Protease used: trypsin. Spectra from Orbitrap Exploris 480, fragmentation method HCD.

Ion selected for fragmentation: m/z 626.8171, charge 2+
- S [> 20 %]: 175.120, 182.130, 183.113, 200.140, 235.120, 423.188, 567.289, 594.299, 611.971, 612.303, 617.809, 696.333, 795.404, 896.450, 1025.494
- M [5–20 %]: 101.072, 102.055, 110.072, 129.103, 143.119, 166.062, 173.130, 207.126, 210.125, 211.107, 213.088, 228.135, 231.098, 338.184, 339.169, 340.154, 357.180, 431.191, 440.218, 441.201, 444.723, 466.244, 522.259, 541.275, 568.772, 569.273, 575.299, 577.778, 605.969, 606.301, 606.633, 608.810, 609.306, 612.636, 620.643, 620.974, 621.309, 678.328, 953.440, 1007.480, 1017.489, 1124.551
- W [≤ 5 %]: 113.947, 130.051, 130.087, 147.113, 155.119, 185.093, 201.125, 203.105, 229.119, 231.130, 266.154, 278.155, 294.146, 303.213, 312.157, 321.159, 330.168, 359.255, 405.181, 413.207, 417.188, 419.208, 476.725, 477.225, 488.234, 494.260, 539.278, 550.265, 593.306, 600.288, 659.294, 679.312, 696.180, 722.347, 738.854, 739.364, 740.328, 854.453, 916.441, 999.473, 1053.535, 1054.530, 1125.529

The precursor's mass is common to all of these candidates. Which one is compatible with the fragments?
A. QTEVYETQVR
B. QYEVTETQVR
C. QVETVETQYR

The answer is C, QVETVETQYR. The b and y ion matches total 3 for A, 2 for B and 10 for C.

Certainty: 99%
Interpreted peaks: 101.072 (a1) | 102.055 (immonium E) | 173.130 (internal TV-CO) | 175.120 (y1) | 183.113 (internal TV-H2O) | 200.140 (a2) | 201.125 (internal TV) | 203.105 (internal ET-CO) | 210.125 (b2-H2O) | 211.107 (b2-NH3) | 213.088 (internal ET-H2O) | 228.135 (b2) | 229.119 (internal VE) | 231.098 (internal ET) | 312.157 (internal VET-H2O) | 321.159 (y2-NH3) | 330.168 (internal VET) | 338.184 (y2) | 339.169 (b3-H2O) | 340.154 (b3-NH3) | 357.180 (b3) | 440.218 (b4-H2O) | 441.201 (b4-NH3) | 466.244 (y3) | 550.265 (y4-NH3) | 567.289 (y4) | 617.809 (precursor-H2O(2+)) | 678.328 (y5-H2O) | 679.312 (y5-NH3) | 696.333 (y5) | 795.404 (y6) | 896.450 (y7) | 1007.480 (y8-H2O) | 1025.494 (y8)